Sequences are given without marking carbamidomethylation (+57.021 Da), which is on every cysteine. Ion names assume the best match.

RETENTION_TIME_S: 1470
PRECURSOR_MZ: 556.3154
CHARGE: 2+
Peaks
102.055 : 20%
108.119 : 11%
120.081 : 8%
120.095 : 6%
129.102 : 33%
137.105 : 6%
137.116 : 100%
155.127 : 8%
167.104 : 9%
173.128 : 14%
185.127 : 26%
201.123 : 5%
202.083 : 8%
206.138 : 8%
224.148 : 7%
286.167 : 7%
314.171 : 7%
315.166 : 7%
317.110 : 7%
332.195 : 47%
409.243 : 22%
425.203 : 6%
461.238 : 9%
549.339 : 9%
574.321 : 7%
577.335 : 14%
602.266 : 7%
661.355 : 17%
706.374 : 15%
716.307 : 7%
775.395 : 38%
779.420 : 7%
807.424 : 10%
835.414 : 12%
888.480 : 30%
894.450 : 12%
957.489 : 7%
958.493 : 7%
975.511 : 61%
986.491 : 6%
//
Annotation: 102.055 immonium E, 120.081 immonium F, 173.128 internal SL-CO, 185.127 y1, 201.123 internal SL, 202.083 internal NS, 206.138 b2-H2O, 224.148 b2, 315.166 y2-NH3, 332.195 y2, 461.238 y3, 574.321 y4, 661.355 y5, 775.395 y6, 888.480 y7, 958.493 y8-NH3, 975.511 y8
Leading candidate: K(+8)SLNSIEFR(+10) (prob. 99%)
Monoisotopic mass: 1110.6152 Da; Share of listed intensity explained: 49%; Bonds covered: 8 of 8; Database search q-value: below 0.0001; Source protein: DNA-dependent protein kinase catalytic subunit (PRKDC, P78527); Location: 71-79; Protein's organism: Homo sapiens; Neutral mass: 1110.616 Da

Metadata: Species: Homo sapiens. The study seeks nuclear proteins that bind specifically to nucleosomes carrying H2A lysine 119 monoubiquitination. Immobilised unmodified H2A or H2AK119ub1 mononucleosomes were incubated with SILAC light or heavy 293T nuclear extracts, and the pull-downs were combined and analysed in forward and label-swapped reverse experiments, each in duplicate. The sample: strain: HEK293T; material: nuclear extract pull-down; extract: mononucleosome pull-down, in-gel digest; bait: H2AK119ub1 mononucleosome and unmodified H2A mononucleosome mixed. The peptides result from digestion with trypsin. Acquisition: HCD on Q Exactive.